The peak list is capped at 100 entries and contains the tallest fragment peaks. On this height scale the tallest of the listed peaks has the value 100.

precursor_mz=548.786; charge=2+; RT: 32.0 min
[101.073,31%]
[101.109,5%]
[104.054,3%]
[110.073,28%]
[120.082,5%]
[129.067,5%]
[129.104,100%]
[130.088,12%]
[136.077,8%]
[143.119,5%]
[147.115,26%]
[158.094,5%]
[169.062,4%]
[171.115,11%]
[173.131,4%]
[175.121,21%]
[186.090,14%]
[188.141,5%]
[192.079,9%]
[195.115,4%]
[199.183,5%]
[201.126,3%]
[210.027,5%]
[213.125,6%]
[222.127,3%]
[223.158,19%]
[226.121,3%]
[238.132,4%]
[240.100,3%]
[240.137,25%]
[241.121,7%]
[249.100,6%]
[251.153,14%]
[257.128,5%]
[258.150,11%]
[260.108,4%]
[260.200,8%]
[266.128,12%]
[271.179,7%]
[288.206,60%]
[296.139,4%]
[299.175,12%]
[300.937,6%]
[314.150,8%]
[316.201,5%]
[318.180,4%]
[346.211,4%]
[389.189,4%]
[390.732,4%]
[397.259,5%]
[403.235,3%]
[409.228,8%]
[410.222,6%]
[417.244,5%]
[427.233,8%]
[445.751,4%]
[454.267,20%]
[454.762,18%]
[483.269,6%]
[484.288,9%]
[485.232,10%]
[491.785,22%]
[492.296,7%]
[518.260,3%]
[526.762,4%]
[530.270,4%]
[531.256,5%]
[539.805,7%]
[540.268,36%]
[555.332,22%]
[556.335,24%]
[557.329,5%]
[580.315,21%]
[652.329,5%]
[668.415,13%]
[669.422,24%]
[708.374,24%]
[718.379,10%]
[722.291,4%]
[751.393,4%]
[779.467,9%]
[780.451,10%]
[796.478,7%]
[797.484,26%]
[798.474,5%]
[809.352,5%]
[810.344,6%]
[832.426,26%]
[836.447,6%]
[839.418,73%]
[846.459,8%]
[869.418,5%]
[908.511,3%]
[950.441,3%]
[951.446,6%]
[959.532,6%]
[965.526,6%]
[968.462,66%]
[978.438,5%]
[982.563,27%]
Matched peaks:
- 839.418: y_6
- 968.462: y_7
- 288.206: y_2
- 540.268: parent-NH3^2+
- 101.073: imm. Q
- 240.137: b_2-H2O
- 708.374: y_5
- 175.121: y_1
- 580.315: y_4
- 258.150: b_2
- 136.077: imm. Y
- 241.121: b_2-NH3
- 271.179: y_2-NH3
- 101.109: a_1
- 158.094: y_1-NH3
- 809.352: b_6
- 389.189: b_3
- 104.054: imm. M
Candidates:
1. KEMQYELR 99%
Explained intensity: 34% | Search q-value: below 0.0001 | Measured neutral mass: 1095.557 Da
Probable second peptide in the scan: IGQQIASHIK, 2+, precursor 547.83. Ions: y_1 147.115, b_2 171.115, y_2 260.200, b_3 299.175, y_3 397.259, b_4 427.233, y_5 555.332, y_6 668.415, y_7 796.478

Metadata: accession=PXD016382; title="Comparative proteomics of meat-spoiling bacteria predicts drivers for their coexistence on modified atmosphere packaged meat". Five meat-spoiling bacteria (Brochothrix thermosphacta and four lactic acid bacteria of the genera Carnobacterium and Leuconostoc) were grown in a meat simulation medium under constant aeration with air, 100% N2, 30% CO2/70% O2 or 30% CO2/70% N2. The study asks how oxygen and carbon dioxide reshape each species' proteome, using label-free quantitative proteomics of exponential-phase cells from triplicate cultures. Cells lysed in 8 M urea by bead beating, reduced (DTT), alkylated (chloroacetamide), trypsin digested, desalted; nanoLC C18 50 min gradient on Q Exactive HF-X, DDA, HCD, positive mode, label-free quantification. Sample conditions: material: bacterial cells; medium: meat simulation medium; time: exponential growth phase. Enzyme used for proteolysis: trypsin. Setup: Q Exactive HF-X, HCD.